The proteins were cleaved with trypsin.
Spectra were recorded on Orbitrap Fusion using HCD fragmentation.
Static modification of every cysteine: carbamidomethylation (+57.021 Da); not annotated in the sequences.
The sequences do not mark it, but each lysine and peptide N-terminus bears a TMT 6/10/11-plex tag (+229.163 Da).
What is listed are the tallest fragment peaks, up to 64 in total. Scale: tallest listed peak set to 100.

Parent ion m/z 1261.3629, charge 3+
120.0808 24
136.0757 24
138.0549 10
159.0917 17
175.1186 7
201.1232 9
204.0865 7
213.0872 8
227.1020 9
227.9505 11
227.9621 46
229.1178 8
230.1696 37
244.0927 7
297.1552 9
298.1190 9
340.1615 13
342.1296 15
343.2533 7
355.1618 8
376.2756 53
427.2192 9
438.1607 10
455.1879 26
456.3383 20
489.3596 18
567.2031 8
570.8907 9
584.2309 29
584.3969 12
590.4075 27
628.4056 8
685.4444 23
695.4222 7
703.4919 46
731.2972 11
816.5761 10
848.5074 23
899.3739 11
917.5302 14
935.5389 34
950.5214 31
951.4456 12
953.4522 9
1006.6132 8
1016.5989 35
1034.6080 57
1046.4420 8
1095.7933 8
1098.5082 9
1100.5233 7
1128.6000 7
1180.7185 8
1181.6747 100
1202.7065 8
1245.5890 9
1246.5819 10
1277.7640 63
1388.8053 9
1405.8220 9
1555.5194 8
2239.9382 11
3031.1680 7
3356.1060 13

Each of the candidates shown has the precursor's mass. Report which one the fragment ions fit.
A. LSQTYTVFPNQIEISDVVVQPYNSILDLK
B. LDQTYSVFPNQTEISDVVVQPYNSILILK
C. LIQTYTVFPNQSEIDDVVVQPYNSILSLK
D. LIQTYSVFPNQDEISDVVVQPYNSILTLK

Option D.

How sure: confident, 99%
What each peak is:
376.2756	y1+
489.3596	y2+
590.4075	y3+
703.4919	y4+
816.5761	y5+
1180.7185	y8+
1277.7640	y9+
1405.8220	y10+
343.2533	b1+
456.3383	b2+
584.3969	b3+
685.4444	b4+
848.5074	b5+
935.5389	b6+
1034.6080	b7+
1181.6747	b8+
1388.8053	y10-NH3+
917.5302	b6-H2O+
1016.5989	b7-H2O+
1006.6132	a7+
201.1232	int(IS)
244.0927	int(QD)
340.1615	int(PNQ)
455.1879	int(PNQD)
584.2309	int(PNQDE)
120.0808	imm(F)
136.0757	imm(Y)
230.1696	tag ion